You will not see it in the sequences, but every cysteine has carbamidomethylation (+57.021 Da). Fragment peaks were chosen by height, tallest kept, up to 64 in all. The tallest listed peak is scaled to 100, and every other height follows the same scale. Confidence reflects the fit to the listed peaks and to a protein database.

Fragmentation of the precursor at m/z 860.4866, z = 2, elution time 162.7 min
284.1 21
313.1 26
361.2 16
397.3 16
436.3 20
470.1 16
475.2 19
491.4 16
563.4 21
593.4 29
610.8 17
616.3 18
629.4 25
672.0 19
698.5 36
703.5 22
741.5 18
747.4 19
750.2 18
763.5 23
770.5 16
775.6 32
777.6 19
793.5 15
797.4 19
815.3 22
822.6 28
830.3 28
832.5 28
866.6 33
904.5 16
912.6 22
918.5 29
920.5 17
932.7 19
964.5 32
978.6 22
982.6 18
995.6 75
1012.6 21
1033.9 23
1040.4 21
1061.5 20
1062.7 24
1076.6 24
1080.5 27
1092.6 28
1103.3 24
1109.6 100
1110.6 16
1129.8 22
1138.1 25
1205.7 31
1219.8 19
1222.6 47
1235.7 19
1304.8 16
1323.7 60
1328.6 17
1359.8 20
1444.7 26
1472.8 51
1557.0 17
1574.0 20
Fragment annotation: 361.2 is y(3) +LTK, 703.5 is y(6) +DNL, 866.6 is y(7) +Y, 995.6 is y(8) +E, 1109.6 is y(9) +N, 1222.6 is y(10) +L, 1323.7 is y(11) +T, 775.6 is y(13)^2 +IL, 284.1 is b(3) +AVI, 397.3 is b(4) +L, 1359.8 is b(12), 1472.8 is b(13) +L, 1574.0 is b(14) +T, 1092.6 is y(9)-17, 1205.7 is y(10)-17, 593.4 is b(6)-18, 1110.6 is y(9) iso1
Peptide call: AVILTLNEYDNLLTK
Certainty: 99%
Runners-up: n/a
Molecular formula: C78H130N18O25 | Mass error: +7.7 ppm | Share of listed intensity explained: 38% | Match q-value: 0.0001 | Stretches of unproven order: A1-V2, D10-L12

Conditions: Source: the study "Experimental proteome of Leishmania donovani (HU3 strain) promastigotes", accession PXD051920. Organism of origin: Leishmania donovani. Recorded for this sample: strain: HU3; material: promastigote cells; time: mid-logarithmic growth phase; medium: RPMI with 10% fetal bovine serum and hemin. Protein cleavage by trypsin. Instrument used: LTQ Orbitrap Velos. Expect fragment mass errors of up to 0.5 m/z.